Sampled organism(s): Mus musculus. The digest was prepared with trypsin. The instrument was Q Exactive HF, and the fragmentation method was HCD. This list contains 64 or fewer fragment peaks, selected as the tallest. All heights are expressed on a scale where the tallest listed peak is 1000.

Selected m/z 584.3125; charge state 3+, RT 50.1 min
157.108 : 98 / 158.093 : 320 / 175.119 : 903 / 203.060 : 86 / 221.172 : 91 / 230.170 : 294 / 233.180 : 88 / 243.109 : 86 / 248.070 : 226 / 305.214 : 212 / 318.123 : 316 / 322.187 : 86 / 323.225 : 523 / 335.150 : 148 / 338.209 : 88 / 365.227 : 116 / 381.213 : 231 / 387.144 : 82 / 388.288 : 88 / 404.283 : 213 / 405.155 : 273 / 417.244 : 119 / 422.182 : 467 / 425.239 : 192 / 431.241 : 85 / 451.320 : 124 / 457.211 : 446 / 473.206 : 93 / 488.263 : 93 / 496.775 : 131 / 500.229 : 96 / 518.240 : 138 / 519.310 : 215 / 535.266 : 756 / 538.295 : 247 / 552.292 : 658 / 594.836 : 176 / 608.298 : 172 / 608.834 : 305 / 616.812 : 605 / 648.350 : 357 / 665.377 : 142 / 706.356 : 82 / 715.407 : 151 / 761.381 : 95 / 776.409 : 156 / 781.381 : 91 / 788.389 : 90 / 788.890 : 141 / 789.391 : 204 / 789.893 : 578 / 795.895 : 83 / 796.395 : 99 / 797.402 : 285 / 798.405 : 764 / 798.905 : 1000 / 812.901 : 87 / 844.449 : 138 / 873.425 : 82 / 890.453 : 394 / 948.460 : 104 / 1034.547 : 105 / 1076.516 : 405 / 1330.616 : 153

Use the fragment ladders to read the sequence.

From precursor m/z 584.3125 and charge 3+, the neutral mass comes to 1749.916 Da.

y ions, from the C-terminus, starting at water plus a proton (19.018):
y1 175.119: +156.101 = R
y2 335.150: +160.031 = C(+57.02)
y3 422.182: +87.032 = S
y4 535.266: +113.084 = L/I
y5 648.350: +113.084 = L/I
y6 776.409: +128.059 = Q
y7 890.453: +114.044 = N
y? 1076.516: +186.063 = a gap that fits W, or A + D, or E + G (order open)
What is left from the last y ion to MH+: 674.41 = a stretch of undetermined residues

Reading from the N-terminal end, the b series starts at a proton (1.007):
b1 404.283: +403.276 = V with the terminal +304.21
b2 519.310: +115.027 = D

b 519.310 plus y 1076.516 differs from the neutral mass plus two protons by 156.10 = R

So far the sequence reads (+304.21)-VDR<186.063>NQLLSC(+57.02)R, with masses in place of the unread parts. Each L may be isoleucine.

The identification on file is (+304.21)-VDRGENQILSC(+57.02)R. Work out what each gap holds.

GE weighs 186.064, for the gap of 186.063.
The peptide's calculated mass is 1749.912 Da.

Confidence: high, 99%
What each peak is:
m/z 175.12: y1
m/z 535.27: y4
m/z 552.29: b7++
m/z 616.81: y10++
m/z 422.18: y3
m/z 1076.52: y9
m/z 890.45: y7
m/z 648.35: y5
m/z 158.09: y1-NH3
m/z 318.12: y2-NH3
m/z 608.83: b8++
m/z 405.16: y3-NH3
m/z 248.07: SC(+57.02) internal
m/z 519.31: b2
m/z 404.28: b1
m/z 305.21: tag ion
m/z 608.30: y10-NH3++
m/z 776.41: y6
m/z 1330.62: y11-NH3
m/z 715.41: b4-NH3
m/z 335.15: y2
m/z 665.38: b9++
m/z 844.45: b5-NH3
m/z 518.24: y4-NH3
m/z 157.11: y1-H2O
m/z 488.26: b6++
m/z 338.21: b3++
m/z 243.11: NQ internal
m/z 431.24: b5++
m/z 873.43: y7-NH3